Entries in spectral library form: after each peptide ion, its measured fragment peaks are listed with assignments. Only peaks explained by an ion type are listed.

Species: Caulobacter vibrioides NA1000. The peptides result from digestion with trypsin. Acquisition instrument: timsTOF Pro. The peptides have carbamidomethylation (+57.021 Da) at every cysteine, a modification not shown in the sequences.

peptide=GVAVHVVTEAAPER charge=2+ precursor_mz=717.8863
228.133 1 b_3
384.187 1 y_3-NH3
401.206 3 internal VTEA
401.218 2 y_3
464.262 10 b_5
535.335 8 a_6
543.298 3 y_5
554.790 11 y_10^2
563.324 19 b_6
604.328 7 y_11^2
634.408 2 a_7
639.849 7 y_12^2
662.403 3 b_7
672.324 1 y_6
773.383 12 y_7
872.446 20 y_8
953.505 2 y_9-H2O
971.517 6 y_9
1108.567 2 y_10
1109.563 2 y_10+i
1434.773 100 p
P(correct): 99%